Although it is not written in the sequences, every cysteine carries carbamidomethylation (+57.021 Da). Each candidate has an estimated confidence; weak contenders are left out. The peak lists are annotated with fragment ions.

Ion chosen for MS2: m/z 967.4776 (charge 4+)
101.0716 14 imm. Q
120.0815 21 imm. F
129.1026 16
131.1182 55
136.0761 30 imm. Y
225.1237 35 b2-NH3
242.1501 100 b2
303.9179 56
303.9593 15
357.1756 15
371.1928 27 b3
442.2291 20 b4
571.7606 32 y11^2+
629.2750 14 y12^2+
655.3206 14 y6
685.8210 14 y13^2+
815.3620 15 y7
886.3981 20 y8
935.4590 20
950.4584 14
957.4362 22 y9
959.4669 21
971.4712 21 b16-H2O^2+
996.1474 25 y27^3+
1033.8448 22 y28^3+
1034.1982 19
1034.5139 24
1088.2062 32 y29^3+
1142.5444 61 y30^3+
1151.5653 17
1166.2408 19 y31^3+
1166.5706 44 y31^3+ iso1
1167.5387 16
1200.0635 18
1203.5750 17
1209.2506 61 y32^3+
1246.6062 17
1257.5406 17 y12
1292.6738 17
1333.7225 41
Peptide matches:
1. LQEAYYIFQELADKCSPTLLLLN(deam)GQAACHSAQGR (0.90)
Precursor error: +1.2 ppm | Share of listed intensity explained: 63% | Bond coverage: 13 of 33 | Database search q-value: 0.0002 | Order not shown by the fragments: L1-Q2, F8-L21, G24-Q25, H29-R34

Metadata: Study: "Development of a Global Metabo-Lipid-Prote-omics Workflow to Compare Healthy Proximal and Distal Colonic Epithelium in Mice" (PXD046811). The sample was sourced from Mus musculus. The sample: genotype: wild type; health: healthy. enzyme=trypsin. Mass spectrometer: Q Exactive HF-X. Fragmentation method: HCD.